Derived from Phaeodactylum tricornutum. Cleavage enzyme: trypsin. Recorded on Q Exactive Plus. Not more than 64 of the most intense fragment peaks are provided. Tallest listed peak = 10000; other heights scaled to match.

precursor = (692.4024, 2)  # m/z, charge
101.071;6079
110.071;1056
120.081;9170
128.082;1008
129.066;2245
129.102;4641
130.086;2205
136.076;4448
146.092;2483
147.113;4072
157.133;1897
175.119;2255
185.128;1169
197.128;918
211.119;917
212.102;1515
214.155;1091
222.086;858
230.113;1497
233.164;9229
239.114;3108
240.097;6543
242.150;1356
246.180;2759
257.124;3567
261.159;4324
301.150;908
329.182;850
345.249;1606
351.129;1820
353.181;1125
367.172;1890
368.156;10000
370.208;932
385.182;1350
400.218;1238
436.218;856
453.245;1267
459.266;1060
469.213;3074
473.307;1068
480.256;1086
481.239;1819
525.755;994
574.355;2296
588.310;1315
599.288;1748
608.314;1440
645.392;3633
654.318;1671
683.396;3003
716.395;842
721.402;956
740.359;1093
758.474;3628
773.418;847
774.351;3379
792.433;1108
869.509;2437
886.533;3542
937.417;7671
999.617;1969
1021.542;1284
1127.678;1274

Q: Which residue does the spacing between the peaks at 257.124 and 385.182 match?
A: They sit 128.058 apart, and that matches glutamine (Q) (residue mass 128.059).

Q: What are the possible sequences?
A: QQQIQLATQVVK
Confidence: almost certain, 99%

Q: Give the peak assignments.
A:
a1	101.07
y1-H2O	129.10
y1-NH3	130.09
y1	147.11
internal LA-CO	157.13
internal LA	185.13
internal TQ-H2O	212.10
internal QI-CO	214.16
internal TQ	230.11
b2-H2O	239.11
b2-NH3	240.10
internal QI	242.15
y2	246.18
b2	257.12
internal ATQ	301.15
internal TQV	329.18
y3	345.25
b3-H2O	367.17
b3-NH3	368.16
internal QQI	370.21
b3	385.18
internal ATQV	400.22
y4	473.31
b4-H2O	480.26
b4-NH3	481.24
y5	574.36
b5-H2O	608.31
y6	645.39
precursor-H2O²⁺	683.40
b6-H2O	721.40
y7	758.47
b7-H2O	792.43
y8-NH3	869.51
y8	886.53
y9	999.62
b9-H2O	1021.54
y10	1127.68

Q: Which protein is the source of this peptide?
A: T-complex protein 1 subunit epsilon (PHATRDRAFT_21430, B7G2T8), residues 516 to 527.

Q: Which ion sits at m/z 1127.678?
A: The ion observed at m/z 1127.678 is y10. It represents the last 10 residues (QIQLATQVVK), charge 1+.

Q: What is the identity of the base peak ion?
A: At m/z 368.156: b3-NH3, corresponding to the first 3 residues (QQQ), charge 1+ after loss of ammonia.